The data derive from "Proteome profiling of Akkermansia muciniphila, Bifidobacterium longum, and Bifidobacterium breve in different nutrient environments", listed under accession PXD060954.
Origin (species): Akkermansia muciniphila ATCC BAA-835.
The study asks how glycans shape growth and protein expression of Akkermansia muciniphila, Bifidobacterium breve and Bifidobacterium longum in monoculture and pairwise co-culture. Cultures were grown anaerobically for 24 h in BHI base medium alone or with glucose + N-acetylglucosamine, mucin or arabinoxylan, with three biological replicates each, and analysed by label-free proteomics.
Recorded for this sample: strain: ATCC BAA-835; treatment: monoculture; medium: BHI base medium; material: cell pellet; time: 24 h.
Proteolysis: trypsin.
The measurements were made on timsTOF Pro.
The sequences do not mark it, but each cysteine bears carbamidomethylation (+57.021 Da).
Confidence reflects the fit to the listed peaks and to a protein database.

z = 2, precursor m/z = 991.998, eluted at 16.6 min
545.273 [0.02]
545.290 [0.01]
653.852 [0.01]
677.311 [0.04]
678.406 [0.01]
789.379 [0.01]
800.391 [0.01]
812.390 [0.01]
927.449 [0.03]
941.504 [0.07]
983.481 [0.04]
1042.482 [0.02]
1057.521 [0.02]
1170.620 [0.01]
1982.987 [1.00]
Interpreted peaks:
545.27  y5
941.50  y9
653.85  y12^2
677.31  b6
927.45  b8
1042.48  b9
983.48  parent-NH3^2
1982.99  parent
Sequence: EAALYEHIDPSLVGNAQR, possible, 60%